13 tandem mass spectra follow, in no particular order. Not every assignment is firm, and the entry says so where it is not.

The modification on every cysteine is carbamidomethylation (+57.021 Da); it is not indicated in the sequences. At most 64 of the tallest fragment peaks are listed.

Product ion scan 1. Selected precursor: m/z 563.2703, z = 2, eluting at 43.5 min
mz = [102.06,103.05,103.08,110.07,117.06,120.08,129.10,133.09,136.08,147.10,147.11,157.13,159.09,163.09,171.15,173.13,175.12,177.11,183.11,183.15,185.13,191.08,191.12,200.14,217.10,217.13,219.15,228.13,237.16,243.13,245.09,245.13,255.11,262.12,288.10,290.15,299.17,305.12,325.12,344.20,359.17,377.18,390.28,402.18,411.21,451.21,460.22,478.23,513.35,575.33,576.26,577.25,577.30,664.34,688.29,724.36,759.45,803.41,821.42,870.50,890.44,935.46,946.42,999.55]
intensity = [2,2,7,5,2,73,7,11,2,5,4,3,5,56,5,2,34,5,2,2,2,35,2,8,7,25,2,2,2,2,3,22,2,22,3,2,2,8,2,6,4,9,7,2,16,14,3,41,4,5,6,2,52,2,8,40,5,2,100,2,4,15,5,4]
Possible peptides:
1. [Carbamyl]-FNPFVTSDR [90%]
Formula: C50H72N14O16
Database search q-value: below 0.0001
Order not fixed by the main ion series: none
What each peak is: 120.08 [imm. F], 163.09 [a1], 175.12 [y1], 191.08 [b1], 217.13 [internal PF-CO], 245.13 [internal PF], 288.10 [b2-NH3], 290.15 [y2], 305.12 [b2], 344.20 [internal PFV], 359.17 [y3-H2O], 377.18 [y3], 402.18 [b3], 411.21 [y7++], 460.22 [y4-H2O], 478.23 [y4], 577.30 [y5], 724.36 [y6], 803.41 [y7-H2O], 821.42 [y7], 935.46 [y8]

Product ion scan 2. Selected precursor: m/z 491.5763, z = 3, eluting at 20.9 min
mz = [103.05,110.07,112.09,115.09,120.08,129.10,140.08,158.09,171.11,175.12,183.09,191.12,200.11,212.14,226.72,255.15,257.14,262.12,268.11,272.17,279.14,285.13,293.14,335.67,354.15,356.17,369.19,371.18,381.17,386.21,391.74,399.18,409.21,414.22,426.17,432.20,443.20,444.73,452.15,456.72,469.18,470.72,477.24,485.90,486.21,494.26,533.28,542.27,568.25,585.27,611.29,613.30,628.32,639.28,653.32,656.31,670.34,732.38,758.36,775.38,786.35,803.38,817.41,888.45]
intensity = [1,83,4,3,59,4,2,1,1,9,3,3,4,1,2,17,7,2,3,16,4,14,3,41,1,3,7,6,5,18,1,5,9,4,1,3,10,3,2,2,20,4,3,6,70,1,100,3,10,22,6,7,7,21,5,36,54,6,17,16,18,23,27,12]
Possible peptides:
1. [Carbamyl]-RGNDVAFHFNPR [85%]
Formula: C64H93N23O18
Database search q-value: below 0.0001
Source protein: Galectin-3 (Lgals3, P16110)
Order not fixed by the main ion series: G2-N3
What each peak is: 110.07 [imm. H], 112.09 [imm. R-NH3], 120.08 [imm. F], 158.09 [y1-NH3], 171.11 [internal VA], 175.12 [y1], 200.11 [b1], 255.15 [y2-NH3], 257.14 [internal FH-CO], 262.12 [internal FN], 272.17 [y2], 285.13 [internal FH], 293.14 [b5++], 335.67 [y5++], 354.15 [b3-NH3], 356.17 [internal AFH], 369.19 [y3-NH3], 371.18 [b3], 386.21 [y3], 399.18 [internal HFN], 409.21 [y6++], 432.20 [internal FHF], 444.73 [y7++], 469.18 [b4-NH3], 470.72 [b8++], 485.90 [precursor-NH3+++], 486.21 [b4], 494.26 [y8++], 533.28 [y4], 568.25 [b5-NH3], 585.27 [b5], 628.32 [a6], 639.28 [b6-NH3], 653.32 [y5-NH3], 656.31 [b6], 670.34 [y5], 775.38 [a7], 786.35 [b7-NH3], 803.38 [b7], 817.41 [y6], 888.45 [y7]

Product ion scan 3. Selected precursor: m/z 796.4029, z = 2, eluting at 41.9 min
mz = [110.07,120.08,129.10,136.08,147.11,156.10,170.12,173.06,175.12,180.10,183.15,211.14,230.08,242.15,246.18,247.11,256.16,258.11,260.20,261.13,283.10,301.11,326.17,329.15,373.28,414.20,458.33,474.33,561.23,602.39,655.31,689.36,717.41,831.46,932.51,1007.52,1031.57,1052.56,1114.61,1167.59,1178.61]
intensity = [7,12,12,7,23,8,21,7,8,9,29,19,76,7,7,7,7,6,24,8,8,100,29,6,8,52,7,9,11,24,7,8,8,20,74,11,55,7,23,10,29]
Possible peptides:
1. [Carbamyl]-DAALM[Oxidation]VTNDGATILK [85%]
Formula: C66H114N18O25S
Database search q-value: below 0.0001
Source protein: T-complex protein 1 subunit beta (Cct2, P80314)
Order not fixed by the main ion series: D1-A2, G10-A11
What each peak is: 129.10 [y1-H2O], 147.11 [y1], 173.06 [internal DG], 230.08 [b2], 247.11 [internal M[Oxidation]V], 256.16 [internal AAL], 260.20 [y2], 261.13 [internal LM[Oxidation]], 283.10 [b3-H2O], 301.11 [b3], 373.28 [y3], 414.20 [b4], 474.33 [y4], 561.23 [b5], 602.39 [y6], 717.41 [y7], 831.46 [y8], 932.51 [y9], 1031.57 [y10], 1114.61 [y11-CH4SO], 1178.61 [y11]

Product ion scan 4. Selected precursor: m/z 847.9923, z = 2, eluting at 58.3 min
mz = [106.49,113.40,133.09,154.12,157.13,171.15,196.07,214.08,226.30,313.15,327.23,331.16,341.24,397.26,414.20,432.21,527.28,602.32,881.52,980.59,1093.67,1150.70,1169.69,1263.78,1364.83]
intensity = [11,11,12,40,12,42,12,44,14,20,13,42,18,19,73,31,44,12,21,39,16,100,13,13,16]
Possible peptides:
1. [Carbamyl]-STVTIGLVQALTAHLK [40%]
What each peak is: 214.08 [b2-H2O], 313.15 [b3-H2O], 331.16 [b3], 397.26 [y3], 414.20 [b4-H2O], 432.21 [b4], 527.28 [b5-H2O], 602.32 [b6], 881.52 [y8], 980.59 [y9], 1093.67 [y10], 1150.70 [y11], 1263.78 [y12], 1364.83 [y13]

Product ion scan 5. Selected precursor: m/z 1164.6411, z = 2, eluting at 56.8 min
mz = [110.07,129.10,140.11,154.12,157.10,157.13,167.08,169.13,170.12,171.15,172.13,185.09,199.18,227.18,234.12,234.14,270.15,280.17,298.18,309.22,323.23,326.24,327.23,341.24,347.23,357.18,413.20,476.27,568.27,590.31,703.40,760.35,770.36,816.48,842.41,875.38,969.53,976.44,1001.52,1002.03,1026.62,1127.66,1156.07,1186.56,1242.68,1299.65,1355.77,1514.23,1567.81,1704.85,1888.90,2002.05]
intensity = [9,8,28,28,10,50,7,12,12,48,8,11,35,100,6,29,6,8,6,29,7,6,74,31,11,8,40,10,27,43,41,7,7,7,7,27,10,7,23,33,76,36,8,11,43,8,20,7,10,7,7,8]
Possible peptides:
1. ILVPSLDSM[Oxidation]LDTPLIINELSK as its M+1 isotope [99%]
Formula: C104H179N23O34S
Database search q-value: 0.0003
Source protein: Phospholipid-transporting ATPase ABCA3 (Abca3, Q8R420)
Order not fixed by the main ion series: P4-L6, D7-M9, P13-L14, S20-K21
What each peak is: 129.10 [y1-H2O], 157.10 [internal PS-CO], 167.08 [internal PS-H2O], 185.09 [internal PS], 199.18 [a2], 227.18 [b2], 234.14 [y2], 280.17 [internal PSL-H2O], 298.18 [internal PSL], 326.24 [b3], 347.23 [y3], 357.18 [internal INE], 413.20 [internal PSLD], 476.27 [y4], 590.31 [y5], 703.40 [y6], 816.48 [y7], 969.53 [y18-CH4SO++], 1001.52 [y18++], 1002.03 [y18++ isotope], 1026.62 [y9], 1127.66 [y10], 1242.68 [y11], 1355.77 [y12], 1704.85 [y15], 2002.05 [y18]

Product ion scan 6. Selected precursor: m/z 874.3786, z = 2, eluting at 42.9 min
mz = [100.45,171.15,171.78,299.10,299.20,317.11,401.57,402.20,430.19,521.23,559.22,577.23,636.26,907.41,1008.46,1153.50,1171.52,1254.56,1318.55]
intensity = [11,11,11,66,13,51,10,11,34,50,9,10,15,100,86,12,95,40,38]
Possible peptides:
1. [Carbamyl]-GTDIM[Oxidation]YTGTLDCWR [85%]
Formula: C73H110N20O26S2
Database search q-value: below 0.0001
Source protein: ADP/ATP translocase 2 (Slc25a5, P51881)
Order not fixed by the main ion series: G1-D3, G8-L10, C12-R14
What each peak is: 299.10 [b3-H2O], 317.11 [b3], 402.20 [a4], 430.19 [b4], 521.23 [y3], 559.22 [b5-H2O], 577.23 [b5], 636.26 [y4], 907.41 [y7], 1008.46 [y8], 1171.52 [y9], 1254.56 [y10-CH4SO], 1318.55 [y10]

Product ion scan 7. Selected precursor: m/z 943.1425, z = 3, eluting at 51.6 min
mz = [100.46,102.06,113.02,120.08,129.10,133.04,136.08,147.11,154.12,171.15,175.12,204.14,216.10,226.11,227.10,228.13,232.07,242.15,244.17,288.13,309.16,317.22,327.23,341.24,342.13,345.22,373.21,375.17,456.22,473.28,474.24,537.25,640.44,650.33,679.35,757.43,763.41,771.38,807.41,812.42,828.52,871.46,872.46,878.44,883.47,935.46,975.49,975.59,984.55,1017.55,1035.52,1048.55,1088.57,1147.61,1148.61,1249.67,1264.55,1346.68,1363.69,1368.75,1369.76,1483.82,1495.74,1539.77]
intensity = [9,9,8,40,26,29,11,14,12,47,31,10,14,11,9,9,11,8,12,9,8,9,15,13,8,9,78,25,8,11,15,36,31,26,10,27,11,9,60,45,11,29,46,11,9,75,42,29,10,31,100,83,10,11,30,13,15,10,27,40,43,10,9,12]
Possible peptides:
1. [Carbamyl]-VTGLHQQPLCTSVNTIYDNAVQGLR [85%]
Formula: C120H195N37O40S
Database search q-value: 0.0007
Source protein: Leucine-rich repeat-containing protein 59 (Lrrc59, Q922Q8)
Order not fixed by the main ion series: V1-Q6, P8-L9, C10-V13, N19-V21, G23-L24
What each peak is: 133.04 [imm. C(cam)], 136.08 [imm. Y], 175.12 [y1], 345.22 [y3], 473.28 [y4], 679.35 [b6], 757.43 [y7], 807.41 [b7], 872.46 [y8], 1017.55 [b9], 1035.52 [y9], 1148.61 [y10], 1249.67 [y11], 1346.68 [y12-NH3], 1363.69 [y12]

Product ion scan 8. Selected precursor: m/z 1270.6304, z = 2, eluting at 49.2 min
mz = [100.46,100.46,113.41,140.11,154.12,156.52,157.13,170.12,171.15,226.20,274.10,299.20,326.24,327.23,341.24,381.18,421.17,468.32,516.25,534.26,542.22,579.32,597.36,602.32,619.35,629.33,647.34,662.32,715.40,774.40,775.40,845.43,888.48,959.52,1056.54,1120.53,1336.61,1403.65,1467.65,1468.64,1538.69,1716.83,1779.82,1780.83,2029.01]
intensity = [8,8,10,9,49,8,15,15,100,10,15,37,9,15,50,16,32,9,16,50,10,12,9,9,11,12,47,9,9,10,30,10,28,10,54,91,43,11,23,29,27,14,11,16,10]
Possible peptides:
1. LISGEFIGALAMSEPNAGSDVVSM[Oxidation]K as its M+1 isotope [90%]
Formula: C109H179N27O38S2
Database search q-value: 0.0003
Source protein: Isovaleryl-CoA dehydrogenase, mitochondrial (Ivd, Q9JHI5)
Order not fixed by the main ion series: L1-F6, G8-A9, S13-E14, P15-D20, S23-K25
What each peak is: 274.10 [internal SGE], 381.18 [y3], 421.17 [internal SGEF], 542.22 [internal PNAGSD], 579.32 [y5], 619.35 [a6], 629.33 [b6-H2O], 647.34 [b6], 774.40 [y8-CH4SO], 845.43 [y9-CH4SO], 888.48 [b9], 1056.54 [y11-CH4SO], 1120.53 [y11], 1336.61 [y13], 1403.65 [y14-CH4SO], 1467.65 [y14], 1538.69 [y15], 1779.82 [y18], 1780.83 [y18 isotope]

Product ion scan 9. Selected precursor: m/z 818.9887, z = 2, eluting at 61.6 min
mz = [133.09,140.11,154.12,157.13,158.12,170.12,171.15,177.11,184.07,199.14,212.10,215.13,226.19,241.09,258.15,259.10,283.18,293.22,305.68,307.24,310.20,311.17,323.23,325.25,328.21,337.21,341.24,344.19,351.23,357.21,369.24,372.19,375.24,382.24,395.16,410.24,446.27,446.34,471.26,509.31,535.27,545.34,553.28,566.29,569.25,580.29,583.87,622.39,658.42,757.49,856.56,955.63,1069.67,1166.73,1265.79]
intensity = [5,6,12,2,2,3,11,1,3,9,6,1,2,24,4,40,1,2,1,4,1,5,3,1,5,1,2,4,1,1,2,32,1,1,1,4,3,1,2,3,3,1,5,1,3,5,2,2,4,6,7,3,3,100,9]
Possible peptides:
1. [Carbamyl]-ASGLVPNVVVLVATVR [90%]
Formula: C73H129N21O21
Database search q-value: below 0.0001
Source protein: Monofunctional C1-tetrahydrofolate synthase, mitochondrial (Mthfd1l, Q3V3R1)
Order not fixed by the main ion series: A1-G3, T14-R16
What each peak is: 171.15 [internal VV-CO], 184.07 [b2-H2O], 199.14 [internal VV], 212.10 [internal PN], 241.09 [b3-H2O], 258.15 [internal SGL], 259.10 [b3], 311.17 [internal VPN], 344.19 [a4], 357.21 [internal SGLV], 372.19 [b4], 375.24 [y3], 410.24 [internal VPNV], 446.27 [y4], 471.26 [b5], 509.31 [internal PNVVV], 545.34 [y5], 583.87 [y11++], 622.39 [internal PNVVVL], 658.42 [y6], 757.49 [y7], 856.56 [y8], 955.63 [y9], 1069.67 [y10], 1166.73 [y11], 1265.79 [y12]

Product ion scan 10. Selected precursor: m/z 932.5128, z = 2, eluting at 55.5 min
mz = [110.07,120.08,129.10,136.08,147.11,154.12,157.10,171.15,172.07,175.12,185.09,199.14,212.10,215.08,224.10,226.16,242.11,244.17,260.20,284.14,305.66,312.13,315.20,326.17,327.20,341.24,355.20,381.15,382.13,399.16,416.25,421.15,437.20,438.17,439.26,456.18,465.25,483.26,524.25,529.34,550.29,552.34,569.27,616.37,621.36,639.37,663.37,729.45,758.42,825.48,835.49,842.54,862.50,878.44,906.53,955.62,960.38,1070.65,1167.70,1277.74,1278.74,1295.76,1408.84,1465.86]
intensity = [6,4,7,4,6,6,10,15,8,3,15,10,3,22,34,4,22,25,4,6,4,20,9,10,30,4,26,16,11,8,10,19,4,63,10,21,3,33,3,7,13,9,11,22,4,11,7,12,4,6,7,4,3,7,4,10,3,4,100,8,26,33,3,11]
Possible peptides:
1. [Carbamyl]-GNPSGIQPDLLISLTAPK [90%]
Formula: C82H138N22O27
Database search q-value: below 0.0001
Source protein: NAD(P)H-hydrate epimerase (Naxe, Q8K4Z3)
Order not fixed by the main ion series: G1-N2
What each peak is: 129.10 [y1-H2O], 147.11 [y1], 157.10 [internal PS-CO], 185.09 [internal PS], 212.10 [internal NP], 215.08 [b2], 224.10 [internal PSG-H2O], 226.16 [y2-H2O], 242.11 [internal PSG], 244.17 [y2], 284.14 [a3], 312.13 [b3], 315.20 [y3], 326.17 [internal PDL], 355.20 [internal PSGI], 381.15 [b4-H2O], 382.13 [b4-NH3], 399.16 [b4], 416.25 [y4], 438.17 [b5-H2O], 439.26 [internal PDLL], 456.18 [b5], 483.26 [internal PSGIQ], 529.34 [y5], 552.34 [internal PDLLI], 569.27 [b6], 616.37 [y6], 639.37 [y12-H2O++], 729.45 [y7], 825.48 [y16++], 842.54 [y8], 955.62 [y9], 1070.65 [y10], 1167.70 [y11], 1277.74 [y12-H2O], 1278.74 [y12-NH3], 1295.76 [y12], 1408.84 [y13], 1465.86 [y14]

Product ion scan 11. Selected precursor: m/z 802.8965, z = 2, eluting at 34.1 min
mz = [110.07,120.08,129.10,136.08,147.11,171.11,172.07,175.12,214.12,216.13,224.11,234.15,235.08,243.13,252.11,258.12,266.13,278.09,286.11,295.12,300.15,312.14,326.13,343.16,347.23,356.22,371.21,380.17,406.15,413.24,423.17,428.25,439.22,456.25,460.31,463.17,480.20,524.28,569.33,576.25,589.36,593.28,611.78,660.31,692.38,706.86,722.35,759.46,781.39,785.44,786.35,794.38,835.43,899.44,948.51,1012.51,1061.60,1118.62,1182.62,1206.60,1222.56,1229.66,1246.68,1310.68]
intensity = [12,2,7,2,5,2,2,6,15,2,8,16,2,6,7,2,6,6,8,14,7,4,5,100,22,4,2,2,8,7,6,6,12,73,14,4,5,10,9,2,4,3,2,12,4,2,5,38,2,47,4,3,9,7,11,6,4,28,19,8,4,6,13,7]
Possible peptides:
1. [Carbamyl]-NHQGLLLM[Oxidation]DTTFR [80%]
What each peak is: 110.07 [imm. H], 120.08 [imm. F], 175.12 [y1], 278.09 [b2-NH3], 295.12 [b2], 406.15 [b3-NH3], 423.17 [b3], 463.17 [b4-NH3], 480.20 [b4], 524.28 [y4], 576.25 [b5-NH3], 593.28 [b5], 722.35 [y6-CH4SO], 786.35 [y6], 794.38 [precursor-NH3++], 835.43 [y7-CH4SO], 899.44 [y7], 948.51 [y8-CH4SO], 1012.51 [y8], 1061.60 [y9-CH4SO], 1118.62 [y10-CH4SO], 1182.62 [y10], 1246.68 [y11-CH4SO], 1310.68 [y11]

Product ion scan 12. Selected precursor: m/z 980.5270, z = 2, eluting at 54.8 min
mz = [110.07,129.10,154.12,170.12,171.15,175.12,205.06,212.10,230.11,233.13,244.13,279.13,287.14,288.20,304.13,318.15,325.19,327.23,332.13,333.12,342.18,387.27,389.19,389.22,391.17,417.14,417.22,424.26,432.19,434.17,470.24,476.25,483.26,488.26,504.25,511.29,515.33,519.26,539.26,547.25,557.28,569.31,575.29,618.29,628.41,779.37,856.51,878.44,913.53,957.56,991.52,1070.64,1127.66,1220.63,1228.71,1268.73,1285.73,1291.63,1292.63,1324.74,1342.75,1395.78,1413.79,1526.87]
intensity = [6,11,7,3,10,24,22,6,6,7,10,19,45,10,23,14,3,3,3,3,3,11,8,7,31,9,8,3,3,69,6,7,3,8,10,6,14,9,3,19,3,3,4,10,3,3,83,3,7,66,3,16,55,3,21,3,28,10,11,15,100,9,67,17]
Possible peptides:
1. [Carbamyl]-SVGM[Oxidation]IAGGTGITPMLQVIR [90%]
Formula: C83H146N24O26S2
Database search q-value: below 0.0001
Source protein: NADH-cytochrome b5 reductase 3 (Cyb5r3, Q9DCN2)
Order not fixed by the main ion series: S1-V2, P13-M14
What each peak is: 175.12 [y1], 205.06 [internal GM[Oxidation]], 212.10 [b2-H2O], 230.11 [b2], 287.14 [b3], 288.20 [y2], 304.13 [internal VGM[Oxidation]], 318.15 [internal GM[Oxidation]I], 387.27 [y3], 389.19 [internal GM[Oxidation]IA], 417.22 [internal VGM[Oxidation]I], 434.17 [b4], 470.24 [internal PMLQ], 483.26 [b5-CH4SO], 515.33 [y4], 519.26 [a5], 547.25 [b5], 569.31 [internal PMLQV], 618.29 [b6], 628.41 [y5], 856.51 [y7], 957.56 [y8], 1070.64 [y9], 1127.66 [y10], 1228.71 [y11], 1285.73 [y12], 1324.74 [y13-H2O], 1342.75 [y13], 1395.78 [y14-H2O], 1413.79 [y14], 1526.87 [y15]

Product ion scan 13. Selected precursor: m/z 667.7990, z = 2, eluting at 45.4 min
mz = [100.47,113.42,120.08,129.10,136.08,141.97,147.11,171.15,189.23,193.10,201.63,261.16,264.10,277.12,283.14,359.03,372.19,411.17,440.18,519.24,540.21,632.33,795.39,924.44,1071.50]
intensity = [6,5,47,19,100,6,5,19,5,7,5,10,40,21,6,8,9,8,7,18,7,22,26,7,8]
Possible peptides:
1. [Carbamyl]-GYFEYIEENK [85%]
Formula: C61H83N13O21
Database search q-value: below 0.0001
Source protein: Heterogeneous nuclear ribonucleoprotein U (Hnrnpu, Q8VEK3)
Order not fixed by the main ion series: G1-Y2
What each peak is: 120.08 [imm. F], 129.10 [y1-H2O], 136.08 [imm. Y], 147.11 [y1], 261.16 [y2], 264.10 [b2], 277.12 [internal FE], 372.19 [y3-H2O], 411.17 [b3], 440.18 [internal YFE], 519.24 [y4], 540.21 [b4], 632.33 [y5], 795.39 [y6], 924.44 [y7], 1071.50 [y8]

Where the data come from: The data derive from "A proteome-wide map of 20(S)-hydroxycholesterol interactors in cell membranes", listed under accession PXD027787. Species: Mus musculus. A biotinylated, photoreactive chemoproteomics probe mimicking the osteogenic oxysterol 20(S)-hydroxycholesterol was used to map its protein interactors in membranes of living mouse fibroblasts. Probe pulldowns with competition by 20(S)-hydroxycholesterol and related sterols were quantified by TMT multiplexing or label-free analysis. Conditions of this sample: strain: NIH3T3; material: cell lysate; extract: biotinylated 20(S)-hydroxycholesterol probe pulldown. Proteins were subjected to digestion with trypsin. Note that fragmentation was by HCD.